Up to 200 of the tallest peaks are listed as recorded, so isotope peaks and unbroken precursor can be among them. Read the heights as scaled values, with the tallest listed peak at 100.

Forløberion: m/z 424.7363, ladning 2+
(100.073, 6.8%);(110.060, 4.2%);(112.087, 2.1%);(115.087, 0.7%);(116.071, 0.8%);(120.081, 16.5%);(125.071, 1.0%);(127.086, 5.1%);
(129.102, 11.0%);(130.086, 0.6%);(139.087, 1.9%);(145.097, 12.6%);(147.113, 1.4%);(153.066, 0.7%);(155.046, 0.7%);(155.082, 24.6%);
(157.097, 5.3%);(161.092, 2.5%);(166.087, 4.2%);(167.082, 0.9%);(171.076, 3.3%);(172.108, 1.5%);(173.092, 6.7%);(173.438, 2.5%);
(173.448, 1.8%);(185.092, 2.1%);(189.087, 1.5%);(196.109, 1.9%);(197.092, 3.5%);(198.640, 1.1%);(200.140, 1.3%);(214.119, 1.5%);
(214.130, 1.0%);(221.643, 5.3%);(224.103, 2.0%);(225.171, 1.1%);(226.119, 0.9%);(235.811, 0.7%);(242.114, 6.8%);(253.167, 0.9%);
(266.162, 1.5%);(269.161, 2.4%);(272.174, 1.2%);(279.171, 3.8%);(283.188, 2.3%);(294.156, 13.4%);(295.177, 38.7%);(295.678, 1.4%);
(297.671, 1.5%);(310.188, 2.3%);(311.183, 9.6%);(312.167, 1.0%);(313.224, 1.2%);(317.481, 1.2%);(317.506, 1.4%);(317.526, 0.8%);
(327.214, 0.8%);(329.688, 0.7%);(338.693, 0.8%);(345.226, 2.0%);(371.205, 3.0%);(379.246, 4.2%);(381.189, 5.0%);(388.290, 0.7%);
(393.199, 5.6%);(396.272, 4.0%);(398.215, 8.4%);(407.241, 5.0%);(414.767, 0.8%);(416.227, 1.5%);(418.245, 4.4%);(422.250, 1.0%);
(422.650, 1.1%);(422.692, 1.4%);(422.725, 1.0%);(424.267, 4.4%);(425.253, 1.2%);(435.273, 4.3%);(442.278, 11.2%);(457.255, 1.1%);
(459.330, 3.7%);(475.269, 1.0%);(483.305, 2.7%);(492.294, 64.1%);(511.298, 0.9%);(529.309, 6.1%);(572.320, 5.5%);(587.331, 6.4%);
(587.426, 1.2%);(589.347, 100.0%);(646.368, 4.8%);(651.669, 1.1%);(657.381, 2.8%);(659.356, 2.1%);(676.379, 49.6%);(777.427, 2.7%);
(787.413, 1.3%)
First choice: ATSPGRLF
Confidence: 0.99
Molecular formula: C38H61N11O11
Monoisotopic mass: 847.4552 Da
Precursor error: +3.3 ppm
Bonds covered: 7 of 7
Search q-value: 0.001
Protein's organism: Homo sapiens
Measured neutral mass: 847.458 Da
Fragment ions: Imm-R-NH3 (112.087), Imm-F (120.081), a2 (145.097), b2-H2O (155.082), internal-SP-CO (157.097), internal-TS-CO (161.092), y1 (166.087), internal-SP-H2O (167.082), internal-TS-H2O (171.076), b2 (173.092), internal-SP (185.092), internal-TS (189.087), internal-GR (214.130), b3-H2O (242.114), y2 (279.171), y5++ (295.177), y5++ iso1 (295.678), internal-PGR (311.183), internal-GRL (327.214), y6-H2O++ (329.688), y6++ (338.693), internal-SPGR (398.215), prec-NH3++ (416.227), y3-NH3 (418.245), internal-PGRL (424.267), y3 (435.273), y4-NH3 (475.269), y4 (492.294), y5-NH3 (572.320), y5 (589.347), y6-NH3 (659.356), y6 (676.379), y7 (777.427)

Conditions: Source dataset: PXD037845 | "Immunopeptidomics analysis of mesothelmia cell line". The sample was taken from Homo sapiens. Peptides analyzed as is, no protease digest. The mass spectrometer used for acquisition was Orbitrap Fusion.